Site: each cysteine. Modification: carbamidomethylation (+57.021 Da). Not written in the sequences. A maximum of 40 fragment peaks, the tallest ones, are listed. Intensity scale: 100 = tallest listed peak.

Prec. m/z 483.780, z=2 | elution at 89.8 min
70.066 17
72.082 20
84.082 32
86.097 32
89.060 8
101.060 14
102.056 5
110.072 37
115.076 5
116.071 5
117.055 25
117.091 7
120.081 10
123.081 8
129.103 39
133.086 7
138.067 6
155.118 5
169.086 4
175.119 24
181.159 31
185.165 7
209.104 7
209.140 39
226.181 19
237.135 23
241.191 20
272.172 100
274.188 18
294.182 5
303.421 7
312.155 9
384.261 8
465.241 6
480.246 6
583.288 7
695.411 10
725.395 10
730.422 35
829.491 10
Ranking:
#1 HVASVVAQR - 90%
Molecular formula: C41H71N15O12
Calculated monoisotopic mass: 965.5407 Da
Explained intensity: 27%
Cleavages seen: 3 of 8
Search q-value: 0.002
Source protein: aldehyde dehydrogenase (NAD(+)) (NITINOP_2690, A0A0S4KWV5)
Species: Candidatus Nitrospira
Measured neutral mass: 965.545 Da
Labelled peaks: immonium V 72.082 | immonium H 110.072 | y(1) 175.119 | a(2) 209.140 | b(2) 237.135 | y(7) 730.422 | y(8) 829.491

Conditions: Species of origin: Candidatus Nitrospira inopinata. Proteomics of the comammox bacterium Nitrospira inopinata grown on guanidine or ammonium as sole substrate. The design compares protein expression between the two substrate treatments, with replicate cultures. Protease used: trypsin. Note that the data were acquired on Q Exactive HF with HCD fragmentation.